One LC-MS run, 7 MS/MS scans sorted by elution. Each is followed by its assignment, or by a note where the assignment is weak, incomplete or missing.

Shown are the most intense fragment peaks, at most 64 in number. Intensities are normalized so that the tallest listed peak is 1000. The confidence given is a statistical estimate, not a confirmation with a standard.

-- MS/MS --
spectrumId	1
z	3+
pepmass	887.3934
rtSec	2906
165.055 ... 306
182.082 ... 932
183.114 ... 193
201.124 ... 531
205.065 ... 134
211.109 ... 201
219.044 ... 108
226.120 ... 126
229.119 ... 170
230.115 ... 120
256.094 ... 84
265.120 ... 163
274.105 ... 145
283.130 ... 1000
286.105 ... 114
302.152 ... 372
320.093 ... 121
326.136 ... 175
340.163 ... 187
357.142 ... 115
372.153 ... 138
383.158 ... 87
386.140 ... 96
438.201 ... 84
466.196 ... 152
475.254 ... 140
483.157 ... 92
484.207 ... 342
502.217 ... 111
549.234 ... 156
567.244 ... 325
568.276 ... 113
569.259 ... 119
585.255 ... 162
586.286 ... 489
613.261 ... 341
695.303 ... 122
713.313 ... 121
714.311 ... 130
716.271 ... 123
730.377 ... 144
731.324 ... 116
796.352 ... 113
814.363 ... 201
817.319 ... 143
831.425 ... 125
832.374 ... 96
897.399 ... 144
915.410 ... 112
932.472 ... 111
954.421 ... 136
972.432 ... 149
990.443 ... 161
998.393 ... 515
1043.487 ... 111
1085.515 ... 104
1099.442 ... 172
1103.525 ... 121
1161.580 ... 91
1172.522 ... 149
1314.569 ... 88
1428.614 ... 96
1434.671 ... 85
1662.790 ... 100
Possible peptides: {"EVDGTTQTTGIENSKTPQNSADCTY": "near certain"}
Explained peaks: 182.08 (y1), 283.13 (y2), 386.14 (y3), 998.39 (y9), 1099.44 (y10), 1314.57 (y12), 1428.61 (y13), 229.12 (b2), 502.22 (b5), 731.32 (b7), 832.37 (b8), 990.44 (b10), 1103.53 (b11), 1662.79 (b16), 265.12 (y2-H2O), 483.16 (y4-H2O), 211.11 (b2-H2O), 326.14 (b3-H2O), 383.16 (b4-H2O), 484.21 (b5-H2O), 585.26 (b6-H2O), 713.31 (b7-H2O), 814.36 (b8-H2O), 915.41 (b9-H2O), 972.43 (b10-H2O), 1085.52 (b11-H2O), 201.12 (a2), 205.07 (internal CT), 219.04 (internal DC), 226.12 (internal PQ), 230.12 (internal TQ), 256.09 (internal DGT-H2O), 274.11 (internal DGT), 320.09 (internal DCT), 340.16 (internal PQN), 613.26 (internal PQNSAD)

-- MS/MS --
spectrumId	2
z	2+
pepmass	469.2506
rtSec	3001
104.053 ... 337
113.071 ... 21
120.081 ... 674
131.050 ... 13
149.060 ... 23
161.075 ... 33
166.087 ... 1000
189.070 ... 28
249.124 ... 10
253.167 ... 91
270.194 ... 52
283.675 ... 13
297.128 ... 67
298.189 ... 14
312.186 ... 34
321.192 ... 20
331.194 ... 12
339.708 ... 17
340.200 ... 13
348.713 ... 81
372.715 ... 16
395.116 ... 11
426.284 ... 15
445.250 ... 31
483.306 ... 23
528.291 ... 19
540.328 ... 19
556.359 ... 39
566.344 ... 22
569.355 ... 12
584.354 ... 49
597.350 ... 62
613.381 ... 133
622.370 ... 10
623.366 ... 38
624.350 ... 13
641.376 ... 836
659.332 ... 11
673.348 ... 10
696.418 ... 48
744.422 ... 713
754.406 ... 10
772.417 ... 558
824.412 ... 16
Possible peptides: {"IRVGGTGMF": "near certain"}
Explained peaks: 166.09 (y1), 297.13 (y2), 824.41 (y8), 270.19 (b2), 426.28 (b4), 483.31 (b5), 584.35 (b6), 641.38 (b7), 321.19 (b7++), 772.42 (b8), 253.17 (b2-NH3), 566.34 (b6-H2O), 283.68 (b6-H2O++), 623.37 (b7-H2O), 624.35 (b7-NH3), 312.19 (b7-H2O++), 754.41 (b8-H2O), 556.36 (a6), 613.38 (a7), 744.42 (a8), 161.08 (internal GM-CO), 189.07 (internal GM), 104.05 (imm M), 120.08 (imm F)

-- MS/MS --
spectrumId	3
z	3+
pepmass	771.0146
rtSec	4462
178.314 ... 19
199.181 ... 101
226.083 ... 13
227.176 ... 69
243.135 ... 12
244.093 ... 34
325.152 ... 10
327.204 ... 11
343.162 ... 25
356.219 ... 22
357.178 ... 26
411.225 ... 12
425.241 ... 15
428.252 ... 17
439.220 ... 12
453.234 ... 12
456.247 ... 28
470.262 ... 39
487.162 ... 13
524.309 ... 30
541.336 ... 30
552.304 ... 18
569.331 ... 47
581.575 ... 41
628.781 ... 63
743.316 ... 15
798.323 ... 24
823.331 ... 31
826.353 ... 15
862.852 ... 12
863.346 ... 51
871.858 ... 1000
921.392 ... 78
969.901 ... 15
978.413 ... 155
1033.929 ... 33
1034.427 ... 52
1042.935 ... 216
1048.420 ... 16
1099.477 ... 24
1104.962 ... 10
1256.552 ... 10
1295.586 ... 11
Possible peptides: {"LLENVPC[Carbamidomethyl]NN[Deamidated]ASC[Carbamidomethyl]EEARRMF": "likely", "LLENVPC[Carbamidomethyl]N[Deamidated]NASC[Carbamidomethyl]EEARRMF": "long shot"}
Same sequence; the site is what is uncertain.
Explained peaks, assuming the first: 1256.55 (y10), 628.78 (y10++), 743.32 (y12++), 823.33 (y13++), 871.86 (y14++), 921.39 (y15++), 978.41 (y16++), 1042.94 (y17++), 1099.48 (y18++), 227.18 (b2), 356.22 (b3), 470.26 (b4), 569.33 (b5), 862.85 (y14-H2O++), 863.35 (y14-NH3++), 969.90 (y16-NH3++), 1033.93 (y17-H2O++), 1034.43 (y17-NH3++), 552.30 (b5-NH3), 199.18 (a2), 541.34 (a5), 226.08 (internal EN-H2O), 243.14 (internal LE), 244.09 (internal EN), 325.15 (internal ENV-H2O), 343.16 (internal ENV), 357.18 (internal LEN), 456.25 (internal LENV), 487.16 (internal PC[Carbamidomethyl]NN[Deamidated])

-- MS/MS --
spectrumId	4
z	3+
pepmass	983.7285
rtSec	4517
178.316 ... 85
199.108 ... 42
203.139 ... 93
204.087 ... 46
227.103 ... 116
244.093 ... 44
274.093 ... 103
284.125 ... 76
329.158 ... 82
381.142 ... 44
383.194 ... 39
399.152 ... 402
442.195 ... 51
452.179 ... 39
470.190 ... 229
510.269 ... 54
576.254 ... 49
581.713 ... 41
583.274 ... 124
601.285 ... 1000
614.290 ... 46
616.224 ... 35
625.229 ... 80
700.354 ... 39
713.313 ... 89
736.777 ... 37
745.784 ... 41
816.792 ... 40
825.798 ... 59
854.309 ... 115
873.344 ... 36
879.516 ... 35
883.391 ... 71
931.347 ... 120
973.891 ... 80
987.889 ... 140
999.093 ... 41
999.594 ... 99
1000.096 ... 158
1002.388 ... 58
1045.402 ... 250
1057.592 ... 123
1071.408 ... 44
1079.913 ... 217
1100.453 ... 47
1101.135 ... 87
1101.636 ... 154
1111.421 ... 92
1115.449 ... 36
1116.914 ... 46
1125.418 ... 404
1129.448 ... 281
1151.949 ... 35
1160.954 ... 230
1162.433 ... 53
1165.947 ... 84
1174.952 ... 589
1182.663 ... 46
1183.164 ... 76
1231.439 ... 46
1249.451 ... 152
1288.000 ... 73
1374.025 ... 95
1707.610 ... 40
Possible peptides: {"RGDGW[Trp->Kynurenin]HC[Carbamidomethyl]EC[Carbamidomethyl]SPGSC[Carbamidomethyl]GPGLDC[Carbamidomethyl]VPEGDAL": "very likely"}
Explained peaks: 203.14 (y2), 601.29 (y6), 700.35 (y7), 329.16 (b3), 576.25 (b5), 713.31 (b6), 873.34 (b7), 1002.39 (b8), 581.71 (b9++), 1249.45 (b10), 625.23 (b10++), 745.78 (b13++), 825.80 (b14++), 1707.61 (b15), 854.31 (b15++), 931.35 (b17++), 987.89 (b18++), 1045.40 (b19++), 1125.42 (b20++), 1174.95 (b21++), 1288.00 (b23++), 1374.03 (b25++), 583.27 (y6-H2O), 1231.44 (b10-H2O), 616.22 (b10-H2O++), 736.78 (b13-H2O++), 816.79 (b14-H2O++), 1116.91 (b20-NH3++), 1165.95 (b21-H2O++), 199.11 (internal PE-CO), 227.10 (internal PE), 244.09 (internal GDA), 284.13 (internal PEG), 383.19 (internal PGLD), 399.15 (internal PEGD), 470.19 (internal PEGDA)

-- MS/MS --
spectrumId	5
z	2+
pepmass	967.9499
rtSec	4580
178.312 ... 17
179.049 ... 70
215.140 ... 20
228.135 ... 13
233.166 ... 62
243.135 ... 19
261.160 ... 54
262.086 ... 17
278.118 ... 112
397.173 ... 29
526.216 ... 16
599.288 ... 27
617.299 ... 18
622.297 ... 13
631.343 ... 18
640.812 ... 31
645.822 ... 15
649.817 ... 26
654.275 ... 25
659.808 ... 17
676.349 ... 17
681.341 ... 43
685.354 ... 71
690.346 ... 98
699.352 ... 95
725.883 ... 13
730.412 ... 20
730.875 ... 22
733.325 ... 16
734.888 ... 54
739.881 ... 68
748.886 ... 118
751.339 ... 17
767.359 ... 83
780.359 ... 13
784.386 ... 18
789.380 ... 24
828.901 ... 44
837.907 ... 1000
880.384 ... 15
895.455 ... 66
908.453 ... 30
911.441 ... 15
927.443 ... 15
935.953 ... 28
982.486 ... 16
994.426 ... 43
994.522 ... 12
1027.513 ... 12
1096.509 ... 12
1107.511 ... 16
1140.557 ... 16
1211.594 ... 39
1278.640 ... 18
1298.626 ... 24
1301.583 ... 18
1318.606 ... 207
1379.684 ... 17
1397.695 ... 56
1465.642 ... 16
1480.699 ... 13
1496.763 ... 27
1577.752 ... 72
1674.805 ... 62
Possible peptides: {"EILNM[Oxidation]PNLNEEQRN[Deamidated]GF": "very likely"}
Explained peaks: 622.30 (y5), 751.34 (y6), 880.38 (y7), 994.43 (y8), 1107.51 (y9), 1318.61 (y11), 659.81 (y11++), 1465.64 (y12), 733.33 (y12++), 243.14 (b2), 617.30 (b5), 1301.58 (y11-NH3), 599.29 (b5-H2O), 215.14 (a2), 935.95 (prec-CH4SO++)

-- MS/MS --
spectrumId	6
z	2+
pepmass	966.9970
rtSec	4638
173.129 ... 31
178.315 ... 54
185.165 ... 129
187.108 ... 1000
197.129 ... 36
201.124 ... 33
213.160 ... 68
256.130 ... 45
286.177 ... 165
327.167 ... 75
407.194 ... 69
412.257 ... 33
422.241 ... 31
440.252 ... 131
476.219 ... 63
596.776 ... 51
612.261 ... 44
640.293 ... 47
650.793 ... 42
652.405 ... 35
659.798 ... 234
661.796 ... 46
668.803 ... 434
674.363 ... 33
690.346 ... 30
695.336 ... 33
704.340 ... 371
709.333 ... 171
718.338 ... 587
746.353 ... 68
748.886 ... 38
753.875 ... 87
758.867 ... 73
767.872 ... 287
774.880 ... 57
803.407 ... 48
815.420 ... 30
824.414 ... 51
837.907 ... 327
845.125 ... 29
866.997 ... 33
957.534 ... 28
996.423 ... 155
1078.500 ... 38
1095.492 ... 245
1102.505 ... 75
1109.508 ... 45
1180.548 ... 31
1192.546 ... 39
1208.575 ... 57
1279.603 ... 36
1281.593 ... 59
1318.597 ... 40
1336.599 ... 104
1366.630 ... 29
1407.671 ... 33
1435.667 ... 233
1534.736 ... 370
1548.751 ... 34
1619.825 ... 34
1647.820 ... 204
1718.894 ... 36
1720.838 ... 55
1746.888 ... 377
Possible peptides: {"LVPGTALPHEGSMNSGVVPA": "very likely"}
Explained peaks: 187.11 (y2), 286.18 (y3), 1281.59 (y13), 1720.84 (y18), 213.16 (b2), 652.41 (b7), 1548.75 (b16), 774.88 (b16++), 1647.82 (b17), 824.41 (b17++), 1746.89 (b18), 185.17 (a2), 1619.83 (a17), 1718.89 (a18), 256.13 (internal PGT), 327.17 (internal PGTA), 440.25 (internal PGTAL)

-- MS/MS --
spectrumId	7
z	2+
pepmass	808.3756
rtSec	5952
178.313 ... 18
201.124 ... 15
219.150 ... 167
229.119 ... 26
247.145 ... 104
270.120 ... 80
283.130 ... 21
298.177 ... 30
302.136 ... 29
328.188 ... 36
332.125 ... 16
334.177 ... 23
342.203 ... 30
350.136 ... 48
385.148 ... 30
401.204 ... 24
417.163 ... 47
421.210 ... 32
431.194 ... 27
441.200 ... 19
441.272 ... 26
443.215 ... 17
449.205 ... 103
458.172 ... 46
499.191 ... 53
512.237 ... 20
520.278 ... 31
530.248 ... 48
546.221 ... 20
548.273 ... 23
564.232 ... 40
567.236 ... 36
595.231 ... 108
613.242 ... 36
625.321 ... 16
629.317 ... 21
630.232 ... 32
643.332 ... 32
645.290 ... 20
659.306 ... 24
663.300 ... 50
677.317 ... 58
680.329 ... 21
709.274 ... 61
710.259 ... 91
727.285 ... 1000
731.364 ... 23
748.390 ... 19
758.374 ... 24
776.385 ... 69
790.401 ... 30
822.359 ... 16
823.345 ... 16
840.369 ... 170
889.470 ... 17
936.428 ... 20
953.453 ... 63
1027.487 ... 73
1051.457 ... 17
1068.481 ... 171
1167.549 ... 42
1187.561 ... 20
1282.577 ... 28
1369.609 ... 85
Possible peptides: {"VFSDVDLIPMNDHN": "near certain"}
Explained peaks: 270.12 (y2), 385.15 (y3), 499.19 (y4), 630.23 (y5), 727.29 (y6), 840.37 (y7), 953.45 (y8), 1068.48 (y9), 1167.55 (y10), 1282.58 (y11), 1369.61 (y12), 247.15 (b2), 334.18 (b3), 449.21 (b4), 548.27 (b5), 663.30 (b6), 776.39 (b7), 889.47 (b8), 709.27 (y6-H2O), 710.26 (y6-NH3), 822.36 (y7-H2O), 823.35 (y7-NH3), 936.43 (y8-NH3), 1051.46 (y9-NH3), 431.19 (b4-H2O), 645.29 (b6-H2O), 758.37 (b7-H2O), 219.15 (a2), 421.21 (a4), 520.28 (a5), 748.39 (a7), 201.12 (internal DL-CO), 229.12 (internal DL), 302.14 (internal SDV), 328.19 (internal VDL), 332.13 (internal FSD-H2O), 342.20 (internal DLI), 350.14 (internal FSD), 417.16 (internal SDVD), 441.27 (internal VDLI), 443.22 (internal DVDL), 458.17 (internal PMND), 595.23 (internal PMNDH)

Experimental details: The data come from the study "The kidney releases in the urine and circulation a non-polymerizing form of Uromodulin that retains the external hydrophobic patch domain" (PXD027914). The sample was obtained from Homo sapiens. Sample details: method: Orbitrap Fusion Lumos, chymotrypsin digest, EThcD. The protease used was chymotrypsin. Fragmented using HCD.